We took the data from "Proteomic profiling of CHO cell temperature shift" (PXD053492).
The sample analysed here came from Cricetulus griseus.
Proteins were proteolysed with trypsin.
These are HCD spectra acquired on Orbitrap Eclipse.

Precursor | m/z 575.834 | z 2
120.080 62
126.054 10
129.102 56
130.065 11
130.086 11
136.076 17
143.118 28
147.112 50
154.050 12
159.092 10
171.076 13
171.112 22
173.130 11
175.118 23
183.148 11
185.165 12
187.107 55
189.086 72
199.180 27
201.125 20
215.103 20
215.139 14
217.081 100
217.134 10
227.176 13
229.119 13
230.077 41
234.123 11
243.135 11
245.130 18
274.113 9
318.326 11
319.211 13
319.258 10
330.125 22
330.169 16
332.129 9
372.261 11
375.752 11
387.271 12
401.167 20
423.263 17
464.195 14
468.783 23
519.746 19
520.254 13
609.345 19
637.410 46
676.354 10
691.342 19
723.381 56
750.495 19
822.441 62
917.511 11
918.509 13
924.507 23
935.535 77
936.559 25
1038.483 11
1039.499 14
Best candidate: DVDALHLVLR
Reliability: 90%
Mods: none | Formula: C51H87N15O15 | Calculated monoisotopic mass: 1149.6506 Da | Share of listed intensity explained: 20% | Backbone bonds with an ion: 6 of 9 | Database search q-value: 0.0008 | Residues whose order the peaks leave open: D1-V2, H6-L7, V8-L9
What each peak is:
y(1): 175.118
y(3): 387.271
y(5): 637.410
y(5)++: 319.211
y(6): 750.495
y(6)++: 375.752
y(8): 936.559
y(8)++: 468.783
b(2): 215.103
b(3): 330.125
b(4): 401.167
a(2): 187.107